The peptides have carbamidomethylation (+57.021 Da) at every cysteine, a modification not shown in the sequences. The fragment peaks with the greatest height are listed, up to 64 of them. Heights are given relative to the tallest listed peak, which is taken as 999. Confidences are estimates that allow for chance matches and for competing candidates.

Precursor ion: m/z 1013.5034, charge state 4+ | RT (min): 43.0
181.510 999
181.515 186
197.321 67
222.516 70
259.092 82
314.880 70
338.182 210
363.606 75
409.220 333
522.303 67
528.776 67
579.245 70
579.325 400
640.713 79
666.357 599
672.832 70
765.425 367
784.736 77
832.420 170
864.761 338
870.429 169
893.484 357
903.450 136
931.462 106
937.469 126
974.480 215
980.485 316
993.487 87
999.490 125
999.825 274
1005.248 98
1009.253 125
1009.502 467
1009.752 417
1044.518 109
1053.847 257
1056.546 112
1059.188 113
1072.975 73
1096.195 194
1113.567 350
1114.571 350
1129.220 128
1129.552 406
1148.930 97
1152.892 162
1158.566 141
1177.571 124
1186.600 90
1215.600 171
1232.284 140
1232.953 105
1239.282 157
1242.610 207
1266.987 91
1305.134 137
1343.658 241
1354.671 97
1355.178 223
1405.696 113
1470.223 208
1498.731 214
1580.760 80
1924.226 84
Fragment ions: 259.09 -> b(2) | 338.18 -> y(2) | 409.22 -> y(3) | 522.30 -> y(4) | 528.78 -> y(9)^2 | 579.33 -> y(5) | 666.36 -> y(6) | 765.43 -> y(7) | 870.43 -> b(23)^3 | 893.48 -> y(8) | 903.45 -> b(24)^3 | 1009.25 -> prec-NH3^4 | 1009.50 -> prec-NH3^4 isotope | 1009.75 -> prec-NH3^4 2nd isotope | 1056.55 -> y(9) | 1096.20 -> b(29)^3 | 1113.57 -> y(10) | 1114.57 -> y(10) isotope | 1129.22 -> b(30)^3 | 1129.55 -> b(30)^3 isotope | 1177.57 -> b(10)-NH3 | 1186.60 -> y(21)^2 | 1242.61 -> y(11) | 1305.13 -> b(23)^2 | 1343.66 -> y(12) | 1354.67 -> b(24)^2 | 1355.18 -> b(24)^2 isotope
Candidate peptides: {"EEVHDLFARPTGGNRAPLQIYEDVTEGYQVSGLAYR": "good, 90%"}
Molecular formula: C179H272N50O58; Theoretical neutral mass: 4049.9872 Da; Error: -0.7 ppm; Matched intensity: 52%; Cleavages seen: 14 of 35; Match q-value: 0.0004; Residues the ladder does not order: V3-R15, A16-D23, Y35-R36

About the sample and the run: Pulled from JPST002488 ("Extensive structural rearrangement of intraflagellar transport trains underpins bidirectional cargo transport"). The sample was obtained from Chlamydomonas reinhardtii. Sample conditions: strain: CC-4422 (dhc1b-3, mt+); genotype: dhc1b-3 temperature-sensitive dynein-2 heavy chain mutant; material: cilia; treatment: 34 °C for 10 hours, in situ DSSO cross-linking; medium: Tris-acetate-phosphate (TAP); extract: DSSO cross-linked peptides, size exclusion chromatography fraction; fraction: SEC A4. Digest: trypsin. Instrument of acquisition: Orbitrap Eclipse.